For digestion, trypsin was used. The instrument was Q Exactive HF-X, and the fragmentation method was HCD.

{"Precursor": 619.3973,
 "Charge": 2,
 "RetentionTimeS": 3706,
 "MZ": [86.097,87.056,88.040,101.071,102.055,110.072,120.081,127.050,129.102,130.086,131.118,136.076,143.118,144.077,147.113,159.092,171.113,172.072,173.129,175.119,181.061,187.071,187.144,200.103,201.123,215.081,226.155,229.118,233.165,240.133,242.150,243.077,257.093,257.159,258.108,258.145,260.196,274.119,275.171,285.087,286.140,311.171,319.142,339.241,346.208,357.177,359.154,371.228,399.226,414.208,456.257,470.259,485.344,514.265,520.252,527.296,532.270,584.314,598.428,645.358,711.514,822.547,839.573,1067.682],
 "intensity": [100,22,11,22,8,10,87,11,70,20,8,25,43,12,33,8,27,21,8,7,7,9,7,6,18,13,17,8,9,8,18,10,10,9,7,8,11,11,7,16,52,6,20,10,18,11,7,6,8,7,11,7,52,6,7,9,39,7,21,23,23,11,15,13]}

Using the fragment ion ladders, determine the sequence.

Precursor m/z 619.3973 at 2+ works out to 1236.780 Da neutral mass.

From the C-terminus, the y series, with water plus one proton (19.018) as its origin:
y1 147.113: +128.095 = K
y2 260.196: +113.083 = L/I
y4 485.344: +225.148 = a gap that fits K + P (order open)
y5 598.428: +113.084 = L/I
y6 711.514: +113.086 = L/I
y7 839.573: +128.059 = Q
y9 1067.682: +228.109 = a gap that fits D + L/I, or E + V, or M + P (order open)
Delta mass, final y ion to intact peptide (MH+): 170.11 = a gap that fits A + V, or G + L/I (order open)

Start at 1.007 (a proton) and follow the b series from the N-terminus:
b2 171.113: +170.106 = a gap that fits A + V, or G + L/I (order open)
b3 286.140: +115.027 = D
b4 399.226: +113.086 = L/I

Sequence with mass gaps: <gap 170.106>DLQLL<gap 225.148>LK. L is written for L/I.

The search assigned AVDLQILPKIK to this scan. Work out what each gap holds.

AV accounts for the 170.106 gap (calc. 170.106).
PK accounts for the 225.148 gap (calc. 225.148).
The whole peptide comes to 1236.781 Da, against 1236.780 measured.

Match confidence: 99%
Identified fragments: L/I immonium (86.10); y1-H2O (129.10); b3 (286.14); y4 (485.34); a2 (143.12); y1 (147.11); b2 (171.11); y6 (711.51); Q immonium (101.07); y5 (598.43); y1-NH3 (130.09); y7 (839.57); y9 (1067.68); int(DLQ) (357.18); y2 (260.20); D immonium (88.04); y7-NH3 (822.55); int(LPK) (339.24); b4 (399.23); a3 (258.15); int(DLQI) (470.26); a4 (371.23)